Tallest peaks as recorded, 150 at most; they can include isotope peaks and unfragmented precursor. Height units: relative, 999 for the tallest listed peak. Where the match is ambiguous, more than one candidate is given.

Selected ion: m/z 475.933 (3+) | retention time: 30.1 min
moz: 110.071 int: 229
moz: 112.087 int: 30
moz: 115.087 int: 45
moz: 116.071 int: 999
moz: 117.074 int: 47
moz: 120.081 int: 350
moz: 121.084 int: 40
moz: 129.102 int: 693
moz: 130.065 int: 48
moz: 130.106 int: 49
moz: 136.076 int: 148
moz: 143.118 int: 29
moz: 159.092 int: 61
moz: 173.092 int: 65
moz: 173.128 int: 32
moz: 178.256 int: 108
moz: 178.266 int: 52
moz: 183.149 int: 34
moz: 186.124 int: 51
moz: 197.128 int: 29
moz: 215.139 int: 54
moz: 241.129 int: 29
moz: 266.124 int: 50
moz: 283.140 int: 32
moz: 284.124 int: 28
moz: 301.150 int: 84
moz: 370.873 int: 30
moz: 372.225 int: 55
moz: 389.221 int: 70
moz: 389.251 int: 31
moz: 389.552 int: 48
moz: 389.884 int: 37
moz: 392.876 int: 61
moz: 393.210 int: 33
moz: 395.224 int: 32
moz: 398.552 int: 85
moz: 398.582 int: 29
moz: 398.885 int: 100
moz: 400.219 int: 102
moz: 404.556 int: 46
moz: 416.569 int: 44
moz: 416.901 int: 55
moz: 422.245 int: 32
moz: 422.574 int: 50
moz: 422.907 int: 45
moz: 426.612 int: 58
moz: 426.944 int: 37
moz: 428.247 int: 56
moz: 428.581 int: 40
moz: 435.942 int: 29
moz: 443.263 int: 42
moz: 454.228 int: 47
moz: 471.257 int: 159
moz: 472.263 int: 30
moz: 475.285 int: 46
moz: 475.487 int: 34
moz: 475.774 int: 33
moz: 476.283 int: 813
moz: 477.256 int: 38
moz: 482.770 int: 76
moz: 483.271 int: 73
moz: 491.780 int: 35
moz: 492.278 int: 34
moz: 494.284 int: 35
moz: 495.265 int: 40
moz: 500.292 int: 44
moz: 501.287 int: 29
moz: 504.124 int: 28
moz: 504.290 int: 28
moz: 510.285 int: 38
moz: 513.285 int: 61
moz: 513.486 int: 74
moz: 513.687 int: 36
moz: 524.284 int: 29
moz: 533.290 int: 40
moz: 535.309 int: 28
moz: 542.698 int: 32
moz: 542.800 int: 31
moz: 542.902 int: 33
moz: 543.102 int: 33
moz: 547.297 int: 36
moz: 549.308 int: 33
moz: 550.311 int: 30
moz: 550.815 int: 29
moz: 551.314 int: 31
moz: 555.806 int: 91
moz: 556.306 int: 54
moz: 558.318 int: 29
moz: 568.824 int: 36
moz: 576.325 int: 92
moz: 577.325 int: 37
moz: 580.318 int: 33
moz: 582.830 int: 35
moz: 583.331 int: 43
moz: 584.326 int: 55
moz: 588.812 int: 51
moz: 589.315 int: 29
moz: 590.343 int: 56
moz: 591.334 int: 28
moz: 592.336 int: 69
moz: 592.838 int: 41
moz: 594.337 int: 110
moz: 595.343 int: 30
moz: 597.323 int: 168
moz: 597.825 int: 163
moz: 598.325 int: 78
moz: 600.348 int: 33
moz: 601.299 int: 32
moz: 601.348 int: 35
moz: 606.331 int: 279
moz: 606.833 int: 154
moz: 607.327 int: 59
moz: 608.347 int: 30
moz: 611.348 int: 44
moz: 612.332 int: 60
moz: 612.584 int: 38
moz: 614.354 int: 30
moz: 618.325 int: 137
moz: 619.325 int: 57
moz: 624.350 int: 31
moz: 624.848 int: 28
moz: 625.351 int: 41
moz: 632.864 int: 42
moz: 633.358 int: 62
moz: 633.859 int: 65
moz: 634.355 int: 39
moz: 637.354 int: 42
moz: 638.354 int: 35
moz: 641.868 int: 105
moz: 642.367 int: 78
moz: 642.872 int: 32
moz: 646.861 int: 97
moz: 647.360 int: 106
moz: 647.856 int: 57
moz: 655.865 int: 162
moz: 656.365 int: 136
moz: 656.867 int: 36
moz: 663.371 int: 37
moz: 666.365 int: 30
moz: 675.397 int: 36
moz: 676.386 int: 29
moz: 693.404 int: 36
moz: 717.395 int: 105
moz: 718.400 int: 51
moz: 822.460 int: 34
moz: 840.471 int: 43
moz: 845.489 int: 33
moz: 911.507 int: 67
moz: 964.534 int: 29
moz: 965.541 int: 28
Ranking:
1) KGDVAFVKHQTVP (almost certain)
Modifications: none
Calculated monoisotopic mass: 1424.7776 Da
Matched intensity: 44%
Backbone bonds with an ion: 11 of 12
From protein: Serotransferrin (TF, P02787)
Taxon: Homo sapiens
Measured neutral mass: 1424.777 Da
Stretches of unproven order: K1-G2
Identified fragments: 110.071 [imm H]; 116.071 [y1]; 117.074 [y1 isotope]; 120.081 [imm F]; 121.084 [imm F isotope]; 186.124 [b2]; 197.128 [y2-H2O]; 215.139 [y2]; 266.124 [HQ internal]; 283.140 [b3-H2O]; 284.124 [b3-NH3]; 301.150 [b3]; 372.225 [a4]; 400.219 [b4]; 443.263 [a5]; 454.228 [b5-NH3]; 471.257 [b5]; 472.263 [b5 isotope]; 482.770 [b9-H2O++]; 483.271 [b9-H2O++ isotope]; 491.780 [b9++]; 492.278 [b9++ isotope]; 495.265 [KHQT internal]; 547.297 [b10-NH3++]; 555.806 [b10++]; 556.306 [b10++ isotope]; 597.323 [b11-H2O++]; 597.825 [b11-H2O++ isotope]; 598.325 [b11-H2O++ 2nd isotope]; 601.299 [b6-NH3]; 606.331 [b11++]; 606.833 [b11++ isotope]; 618.325 [b6]; 619.325 [b6 isotope]; 646.861 [b12-H2O++]; 647.360 [b12-H2O++ isotope]; 647.856 [b12-H2O++ 2nd isotope]; 655.865 [b12++]; 656.365 [b12++ isotope]; 656.867 [b12++ 2nd isotope]; 717.395 [b7]; 718.400 [b7 isotope]; 845.489 [b8]; 964.534 [b9-H2O]; 965.541 [b9-H2O isotope]

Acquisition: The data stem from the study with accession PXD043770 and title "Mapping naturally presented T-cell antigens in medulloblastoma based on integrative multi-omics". The sample derives from Homo sapiens. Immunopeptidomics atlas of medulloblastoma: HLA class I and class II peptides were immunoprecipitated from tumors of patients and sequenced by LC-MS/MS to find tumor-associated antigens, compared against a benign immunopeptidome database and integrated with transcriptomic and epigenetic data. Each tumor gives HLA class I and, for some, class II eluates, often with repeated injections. Conditions of this sample: material: brain tumor tissue; clinical group: medulloblastoma; extract: HLA class II immunoprecipitation (Tü39 and L243). The peptides were measured without protease digestion. Fragment spectra were generated by HCD and measured on Orbitrap Fusion Lumos.